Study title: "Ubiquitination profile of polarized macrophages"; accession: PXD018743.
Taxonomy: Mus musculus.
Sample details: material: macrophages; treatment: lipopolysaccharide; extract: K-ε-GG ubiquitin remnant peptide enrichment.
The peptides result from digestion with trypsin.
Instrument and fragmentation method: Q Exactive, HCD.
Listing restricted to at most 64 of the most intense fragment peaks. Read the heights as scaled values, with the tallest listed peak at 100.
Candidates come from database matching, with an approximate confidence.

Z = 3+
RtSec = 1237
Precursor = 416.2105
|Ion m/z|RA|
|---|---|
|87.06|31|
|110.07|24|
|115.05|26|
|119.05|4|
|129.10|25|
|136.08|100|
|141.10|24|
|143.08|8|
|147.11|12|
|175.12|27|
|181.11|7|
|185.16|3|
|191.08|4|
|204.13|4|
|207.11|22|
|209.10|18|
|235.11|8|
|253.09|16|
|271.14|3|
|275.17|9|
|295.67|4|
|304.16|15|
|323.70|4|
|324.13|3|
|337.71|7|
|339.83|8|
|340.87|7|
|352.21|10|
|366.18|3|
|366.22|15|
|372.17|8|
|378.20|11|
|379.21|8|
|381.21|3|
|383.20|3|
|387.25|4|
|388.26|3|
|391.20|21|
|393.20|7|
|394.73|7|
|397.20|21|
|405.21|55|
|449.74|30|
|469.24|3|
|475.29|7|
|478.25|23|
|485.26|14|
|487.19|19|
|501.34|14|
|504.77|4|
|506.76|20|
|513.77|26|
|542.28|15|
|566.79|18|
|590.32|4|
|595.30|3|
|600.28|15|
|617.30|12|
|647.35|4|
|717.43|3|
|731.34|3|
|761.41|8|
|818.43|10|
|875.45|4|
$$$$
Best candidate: YAHDLK[+114.0429]TER
ID confidence: 0.99
Modified residues: a diglycine remnant of ubiquitin on K6
Elemental formula: C53H83N17O18
Calculated monoisotopic mass: 1245.6102 Da
Precursor mass error: -0.4 ppm
Intensity explained: 39%
Backbone bonds with an ion: 8 of 8
Protein match: Formin-binding protein 1-like (Fnbp1l, Q8K012)
Position in protein: 104-112
Organism: Mus musculus
Precursor neutral mass: 1245.610 Da
Order taken from the database: none
Ions assigned: 110.07 is immonium H, 136.08 is immonium Y, 175.12 is y1, 207.11 is a2, 235.11 is b2, 304.16 is y2, 324.13 is AHD internal, 372.17 is b3, 405.21 is y3, 487.19 is b4, 506.76 is y7++, 542.28 is y8++, 600.28 is b5, 647.35 is y4, 875.45 is y6